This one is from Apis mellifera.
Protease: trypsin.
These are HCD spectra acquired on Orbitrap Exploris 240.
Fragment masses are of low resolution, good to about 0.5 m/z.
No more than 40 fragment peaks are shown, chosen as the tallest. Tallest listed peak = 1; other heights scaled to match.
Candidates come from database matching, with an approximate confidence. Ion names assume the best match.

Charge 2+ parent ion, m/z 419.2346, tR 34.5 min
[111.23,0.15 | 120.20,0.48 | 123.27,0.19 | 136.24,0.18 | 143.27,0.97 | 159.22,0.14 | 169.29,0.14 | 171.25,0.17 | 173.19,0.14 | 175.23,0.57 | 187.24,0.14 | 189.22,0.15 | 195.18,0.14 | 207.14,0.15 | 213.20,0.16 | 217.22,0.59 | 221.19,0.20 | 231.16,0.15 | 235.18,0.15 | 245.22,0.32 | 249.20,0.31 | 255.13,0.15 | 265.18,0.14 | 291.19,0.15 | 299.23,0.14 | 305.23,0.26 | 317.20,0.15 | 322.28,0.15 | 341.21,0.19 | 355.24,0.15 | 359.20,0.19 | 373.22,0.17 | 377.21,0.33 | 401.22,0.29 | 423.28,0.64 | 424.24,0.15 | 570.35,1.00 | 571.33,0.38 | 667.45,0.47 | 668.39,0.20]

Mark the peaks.
570.35: y4
143.27: a2
423.28: y3
175.23: y1
120.20: immonium F
667.45: y5
571.33: y4 isotope
305.23: y2-NH3
668.39: y5 isotope
171.25: b2
424.24: y3 isotope
322.28: y2

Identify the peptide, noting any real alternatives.
GLPFTFR
Probability: 0.99
Runners-up: -

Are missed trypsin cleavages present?
No, none.